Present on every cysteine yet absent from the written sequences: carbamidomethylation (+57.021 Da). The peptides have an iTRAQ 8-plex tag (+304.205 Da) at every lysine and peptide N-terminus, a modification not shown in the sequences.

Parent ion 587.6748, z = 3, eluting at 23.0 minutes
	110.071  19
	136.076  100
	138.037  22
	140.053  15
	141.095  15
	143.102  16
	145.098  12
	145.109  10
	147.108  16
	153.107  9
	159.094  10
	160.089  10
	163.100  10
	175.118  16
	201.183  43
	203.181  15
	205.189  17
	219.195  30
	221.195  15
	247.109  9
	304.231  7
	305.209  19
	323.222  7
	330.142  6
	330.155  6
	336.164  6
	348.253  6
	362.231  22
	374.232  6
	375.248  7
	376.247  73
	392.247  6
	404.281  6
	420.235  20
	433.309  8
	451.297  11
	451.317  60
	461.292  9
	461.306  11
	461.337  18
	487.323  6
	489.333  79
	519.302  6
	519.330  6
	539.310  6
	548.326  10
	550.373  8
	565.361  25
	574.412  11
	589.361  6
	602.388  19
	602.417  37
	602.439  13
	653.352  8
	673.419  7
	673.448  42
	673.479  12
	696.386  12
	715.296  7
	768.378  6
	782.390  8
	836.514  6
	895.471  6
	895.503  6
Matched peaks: 451.317 [y1]; 565.361 [y2]; 376.247 [b1]; 489.333 [b2]; 602.417 [b3]; 673.448 [b4]; 836.514 [b5]; 433.309 [y1-H2O]; 548.326 [y2-NH3]; 348.253 [a1]; 461.337 [a2]; 574.412 [a3]; 136.076 [imm Y]; 305.209 [cleaved tag]
Proposed sequence: ALIAYTQMNK
Probability correct: 99%
PTMs: only the fixed ones | Mass error: -5.1 ppm | Bonds covered: 7 of 9 | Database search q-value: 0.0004 | Taxon: Arachis hypogaea | Order not shown by the fragments: T6-M8

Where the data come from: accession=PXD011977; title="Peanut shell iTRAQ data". In terms of species, the sample is from Arachis hypogaea. Experimental condition: run type: fraction series; material: shell; extract: high-pH reversed-phase peptide fraction; itraq channels: mixed treatment conditions. Proteolytic enzyme: trypsin. These spectra were measured on TripleTOF 5600.